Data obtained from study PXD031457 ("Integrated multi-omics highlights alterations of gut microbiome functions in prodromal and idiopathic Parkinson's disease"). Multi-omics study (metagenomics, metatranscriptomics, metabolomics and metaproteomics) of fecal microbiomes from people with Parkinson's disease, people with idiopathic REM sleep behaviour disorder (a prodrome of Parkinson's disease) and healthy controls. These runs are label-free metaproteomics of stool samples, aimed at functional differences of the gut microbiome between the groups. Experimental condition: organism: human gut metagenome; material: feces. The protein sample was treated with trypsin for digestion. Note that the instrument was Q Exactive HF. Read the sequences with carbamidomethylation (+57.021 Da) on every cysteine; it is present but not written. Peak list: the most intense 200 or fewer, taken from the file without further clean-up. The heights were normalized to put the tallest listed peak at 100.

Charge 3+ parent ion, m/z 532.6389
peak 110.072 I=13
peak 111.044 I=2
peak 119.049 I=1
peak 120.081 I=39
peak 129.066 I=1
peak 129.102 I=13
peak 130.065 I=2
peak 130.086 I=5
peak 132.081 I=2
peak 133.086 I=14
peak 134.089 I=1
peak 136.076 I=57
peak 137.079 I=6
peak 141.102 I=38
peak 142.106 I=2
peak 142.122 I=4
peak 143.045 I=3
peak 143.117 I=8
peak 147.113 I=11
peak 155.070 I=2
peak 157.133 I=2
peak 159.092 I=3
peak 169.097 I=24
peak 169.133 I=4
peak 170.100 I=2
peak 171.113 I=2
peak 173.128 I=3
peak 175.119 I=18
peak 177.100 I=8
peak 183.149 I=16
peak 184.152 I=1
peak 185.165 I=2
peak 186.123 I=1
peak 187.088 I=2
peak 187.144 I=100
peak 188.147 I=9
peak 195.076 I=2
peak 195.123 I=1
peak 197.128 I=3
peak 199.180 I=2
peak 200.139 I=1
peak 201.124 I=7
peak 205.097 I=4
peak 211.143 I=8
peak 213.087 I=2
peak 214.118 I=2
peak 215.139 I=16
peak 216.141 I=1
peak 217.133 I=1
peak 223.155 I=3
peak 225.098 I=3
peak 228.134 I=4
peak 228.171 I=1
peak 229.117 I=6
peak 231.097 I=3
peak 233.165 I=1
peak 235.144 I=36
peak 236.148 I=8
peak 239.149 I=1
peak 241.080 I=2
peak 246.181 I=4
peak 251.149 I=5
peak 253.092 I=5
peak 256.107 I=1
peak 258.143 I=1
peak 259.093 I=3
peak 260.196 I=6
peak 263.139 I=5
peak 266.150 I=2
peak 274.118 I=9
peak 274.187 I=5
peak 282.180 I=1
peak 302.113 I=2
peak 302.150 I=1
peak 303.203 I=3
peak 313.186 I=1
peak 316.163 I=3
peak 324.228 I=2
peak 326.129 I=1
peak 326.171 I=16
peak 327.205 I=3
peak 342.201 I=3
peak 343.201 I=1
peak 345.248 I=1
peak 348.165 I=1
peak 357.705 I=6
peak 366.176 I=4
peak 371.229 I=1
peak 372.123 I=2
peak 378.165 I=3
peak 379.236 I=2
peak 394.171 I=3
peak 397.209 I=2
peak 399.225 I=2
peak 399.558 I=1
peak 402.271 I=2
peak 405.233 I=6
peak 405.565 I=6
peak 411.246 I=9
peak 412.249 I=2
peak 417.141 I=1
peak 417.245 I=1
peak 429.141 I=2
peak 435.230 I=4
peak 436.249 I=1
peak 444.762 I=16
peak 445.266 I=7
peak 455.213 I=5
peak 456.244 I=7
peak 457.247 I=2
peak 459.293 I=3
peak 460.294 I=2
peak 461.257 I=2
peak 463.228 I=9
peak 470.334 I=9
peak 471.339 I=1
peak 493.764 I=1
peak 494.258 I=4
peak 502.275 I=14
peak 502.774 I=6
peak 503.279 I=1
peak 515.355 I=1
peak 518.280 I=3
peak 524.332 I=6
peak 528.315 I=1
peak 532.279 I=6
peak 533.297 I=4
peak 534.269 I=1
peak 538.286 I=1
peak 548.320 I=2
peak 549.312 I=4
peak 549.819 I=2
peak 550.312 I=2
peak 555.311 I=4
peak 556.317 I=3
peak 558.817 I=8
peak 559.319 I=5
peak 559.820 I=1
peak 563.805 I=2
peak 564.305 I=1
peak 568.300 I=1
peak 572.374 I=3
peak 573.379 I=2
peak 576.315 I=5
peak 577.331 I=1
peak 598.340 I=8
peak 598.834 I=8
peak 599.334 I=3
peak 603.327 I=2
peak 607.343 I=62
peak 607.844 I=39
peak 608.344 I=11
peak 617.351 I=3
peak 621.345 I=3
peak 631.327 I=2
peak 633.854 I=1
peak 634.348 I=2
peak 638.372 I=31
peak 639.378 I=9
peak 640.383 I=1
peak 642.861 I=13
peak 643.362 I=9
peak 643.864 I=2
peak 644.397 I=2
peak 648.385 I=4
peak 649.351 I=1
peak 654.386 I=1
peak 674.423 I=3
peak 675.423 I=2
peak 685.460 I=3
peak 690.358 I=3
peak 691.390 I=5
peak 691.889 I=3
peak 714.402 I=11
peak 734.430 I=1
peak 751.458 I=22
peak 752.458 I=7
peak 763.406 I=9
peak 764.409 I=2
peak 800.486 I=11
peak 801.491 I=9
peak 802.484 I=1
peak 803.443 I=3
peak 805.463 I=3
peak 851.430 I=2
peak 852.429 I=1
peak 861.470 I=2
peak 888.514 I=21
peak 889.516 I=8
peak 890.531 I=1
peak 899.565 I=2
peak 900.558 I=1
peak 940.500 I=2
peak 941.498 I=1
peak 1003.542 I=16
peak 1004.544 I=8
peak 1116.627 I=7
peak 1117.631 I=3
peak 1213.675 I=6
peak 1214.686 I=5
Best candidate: TLPAPLDHINLHVR - very strong, 99%
Modifications: none
Formula: C72H118N22O19
Monoisotopic mass: 1594.8944 Da
Mass error: +0.3 ppm
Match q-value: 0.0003
Precursor neutral mass: 1594.895 Da
Order not fixed by the main ion series: T1-L2
Annotation: a2 at 187.144; y10(2+) at 607.343; y10(2+) iso1 at 607.844; int(PA-CO) at 141.102; y5 at 638.372; int(PA) at 169.097; y6 at 751.458; y7 at 888.514; y1 at 175.119; b2 at 215.139; y7(2+) at 444.762; int(LP-CO) at 183.149; y8 at 1003.542; int(PLD) at 326.171; y8(2+) at 502.275; imm. H at 110.072; y11(2+) at 642.861; y10(2+) iso2 at 608.344; int(PLDH) at 463.228; y5 iso1 at 639.378; a2 iso1 at 188.147; y11(2+) iso1 at 643.362; y3 at 411.246; y8 iso1 at 1004.544; y9(2+) at 558.817; y10-NH3(2+) at 598.834; int(LP) at 211.143; y7 iso1 at 889.516; y10-H2O(2+) at 598.340; y6 iso1 at 752.458; int(LD-CO) at 201.124; y9 at 1116.627; y7(2+) iso1 at 445.266; int(LD) at 229.117; y8(2+) iso1 at 502.774; y4 at 524.332; y10 at 1213.675; int(HI) at 251.149; int(DH) at 253.092; y2 at 274.187; y10 iso1 at 1214.686; int(PLDHI) at 576.315; y9(2+) iso1 at 559.319; y12(2+) at 691.390; int(LDH) at 366.176; int(PAPLD) at 494.258; int(IN) at 228.134; b2-H2O at 197.128; y9 iso1 at 1117.631; int(PLDHIN) at 690.358; y12(2+) iso1 at 691.889; y5-NH3 at 621.345; y10-NH3(2+) iso1 at 599.334; int(DH-CO) at 225.098; int(HI-CO) at 223.155; y12(3+) at 461.257; y3 iso1 at 412.249; int(PA-CO) iso1 at 142.106; y11-NH3(2+) at 634.348; int(PAP) at 266.150; y11(2+) iso2 at 643.864; int(APLD) at 397.209; int(PA) iso1 at 170.100; int(LPAP) at 379.236; int(LP-CO) iso1 at 184.152; y8-NH3(2+) at 493.764; y11-H2O(2+) at 633.854; b2 iso1 at 216.141; y7-NH3(2+) at 436.249; int(LPA) at 282.180; y8(2+) iso2 at 503.279; y6-NH3 at 734.430; y9(2+) iso2 at 559.820; int(IN-CO) at 200.139; y5 iso2 at 640.383